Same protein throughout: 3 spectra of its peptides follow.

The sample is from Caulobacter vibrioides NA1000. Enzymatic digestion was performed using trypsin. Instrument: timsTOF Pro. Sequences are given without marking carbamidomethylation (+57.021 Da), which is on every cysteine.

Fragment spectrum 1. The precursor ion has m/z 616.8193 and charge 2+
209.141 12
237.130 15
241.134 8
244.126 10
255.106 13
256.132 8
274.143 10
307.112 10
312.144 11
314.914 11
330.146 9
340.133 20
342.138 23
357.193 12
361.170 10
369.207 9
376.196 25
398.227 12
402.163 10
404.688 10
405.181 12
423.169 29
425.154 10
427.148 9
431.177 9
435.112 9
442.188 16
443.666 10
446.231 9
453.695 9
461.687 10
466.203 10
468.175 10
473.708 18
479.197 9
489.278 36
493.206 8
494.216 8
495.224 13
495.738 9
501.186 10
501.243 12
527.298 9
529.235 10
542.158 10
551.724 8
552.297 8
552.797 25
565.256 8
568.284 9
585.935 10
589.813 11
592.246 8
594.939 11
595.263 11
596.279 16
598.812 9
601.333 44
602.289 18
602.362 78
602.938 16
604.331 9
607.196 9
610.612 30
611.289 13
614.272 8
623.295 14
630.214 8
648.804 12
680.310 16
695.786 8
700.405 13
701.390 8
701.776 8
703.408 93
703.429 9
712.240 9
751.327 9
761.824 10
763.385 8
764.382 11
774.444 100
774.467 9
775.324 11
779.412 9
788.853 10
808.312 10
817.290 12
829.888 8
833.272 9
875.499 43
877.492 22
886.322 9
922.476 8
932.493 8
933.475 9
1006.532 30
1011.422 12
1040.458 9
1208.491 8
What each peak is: 376.196 -> y3 +SNR, 489.278 -> y4 +L, 602.362 -> y5 +L, 703.408 -> y6 +T, 774.444 -> y7 +A, 875.499 -> y8 +T, 1006.532 -> y9 +M, 552.297 -> y10++ +P, 340.133 -> b3-H2O, 330.146 -> a3, 405.181 -> internal MTAT
Hits:
  EPMTATLLSNR	99%

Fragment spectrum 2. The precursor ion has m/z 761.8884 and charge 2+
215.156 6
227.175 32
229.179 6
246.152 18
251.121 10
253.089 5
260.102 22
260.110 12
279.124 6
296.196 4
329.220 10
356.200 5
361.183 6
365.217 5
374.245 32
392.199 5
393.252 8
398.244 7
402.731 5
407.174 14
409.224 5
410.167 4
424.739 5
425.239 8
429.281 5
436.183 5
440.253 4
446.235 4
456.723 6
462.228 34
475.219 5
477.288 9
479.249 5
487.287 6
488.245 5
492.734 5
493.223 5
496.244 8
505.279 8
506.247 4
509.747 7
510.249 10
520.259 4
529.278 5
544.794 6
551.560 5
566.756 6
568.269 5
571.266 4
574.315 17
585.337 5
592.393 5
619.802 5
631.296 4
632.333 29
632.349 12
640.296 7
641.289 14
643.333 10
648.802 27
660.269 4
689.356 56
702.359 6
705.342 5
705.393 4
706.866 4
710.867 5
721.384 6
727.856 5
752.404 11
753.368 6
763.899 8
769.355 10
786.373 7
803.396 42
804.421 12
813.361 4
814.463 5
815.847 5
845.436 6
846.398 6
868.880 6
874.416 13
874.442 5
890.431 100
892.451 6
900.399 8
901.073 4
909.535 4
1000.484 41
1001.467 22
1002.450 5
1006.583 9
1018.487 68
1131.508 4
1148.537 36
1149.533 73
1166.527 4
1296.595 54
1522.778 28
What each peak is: 246.152 -> y2 +AR, 361.183 -> y3 +D, 462.228 -> y4 +T, 632.333 -> y6 +GL, 689.356 -> y7 +G, 803.396 -> y8 +N, 890.431 -> y9 +S, 1018.487 -> y10 +Q, 509.747 -> y10++, 1149.533 -> y11 +M, 1296.595 -> y12 +F, 648.802 -> y12++, 705.342 -> y13++ +L, 227.175 -> b2 +LL, 374.245 -> b3 +F, 505.279 -> b4 +M, 786.373 -> y8-NH3, 1000.484 -> y10-H2O, 1001.467 -> y10-NH3, 1131.508 -> y11-H2O, 566.756 -> y11-NH3++, 702.359 -> b6-H2O, 874.416 -> b8-NH3, 477.288 -> a4, 753.368 -> p-NH3++, 392.199 -> internal LFM, 407.174 -> internal FMQ, 520.259 -> internal LFMQ
Hits:
  LLFMQSNGGLTDAR	99%

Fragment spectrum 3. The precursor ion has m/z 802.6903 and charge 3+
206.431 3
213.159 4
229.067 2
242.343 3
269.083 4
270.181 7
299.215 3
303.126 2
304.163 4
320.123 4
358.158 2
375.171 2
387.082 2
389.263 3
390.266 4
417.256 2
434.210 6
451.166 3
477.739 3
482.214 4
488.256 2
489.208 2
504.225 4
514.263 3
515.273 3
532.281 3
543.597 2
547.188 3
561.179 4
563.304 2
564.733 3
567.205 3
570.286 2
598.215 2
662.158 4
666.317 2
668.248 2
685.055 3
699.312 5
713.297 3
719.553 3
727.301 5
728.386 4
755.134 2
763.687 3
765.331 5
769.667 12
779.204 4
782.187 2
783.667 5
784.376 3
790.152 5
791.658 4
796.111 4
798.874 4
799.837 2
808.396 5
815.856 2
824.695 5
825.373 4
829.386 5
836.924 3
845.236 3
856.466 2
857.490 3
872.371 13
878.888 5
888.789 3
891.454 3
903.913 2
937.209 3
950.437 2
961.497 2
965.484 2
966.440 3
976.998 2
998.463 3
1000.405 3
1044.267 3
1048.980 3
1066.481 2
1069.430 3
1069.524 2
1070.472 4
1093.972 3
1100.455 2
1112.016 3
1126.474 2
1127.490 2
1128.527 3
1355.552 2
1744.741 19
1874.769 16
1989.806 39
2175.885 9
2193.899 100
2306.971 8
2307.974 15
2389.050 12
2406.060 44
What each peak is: 304.163 -> y2 +ER, 666.317 -> y6, 829.386 -> y7 +Y, 966.440 -> y8 +H, 1126.474 -> y9 +C, 872.371 -> y16++, 1874.769 -> y17 +M, 1989.806 -> y18 +D, 2193.899 -> y20 +GF, 2306.971 -> y21 +I, 769.667 -> y21+++, 213.159 -> b2 +VI, 270.181 -> b3 +G, 417.256 -> b4 +F, 532.281 -> b5 +D, 1066.481 -> b11, 2175.885 -> y20-H2O, 514.263 -> b5-H2O, 2406.060 -> p, 320.123 -> internal GFD, 451.166 -> internal GFDM, 2307.974 -> y21 13C
Hits:
  VIGFDMGGTSTDVCHYAGAYER	99%

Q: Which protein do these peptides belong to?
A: N-methylhydantoinase HyuB (CCNA_02454, A0A0H3C9T9).

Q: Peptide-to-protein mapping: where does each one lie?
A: LLFMQSNGGLTDAR (230-243), VIGFDMGGTSTDVCHYAGAYER (274-295), EPMTATLLSNR (1124-1134).

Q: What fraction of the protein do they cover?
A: 4% of the protein: 47 of 1192 residues.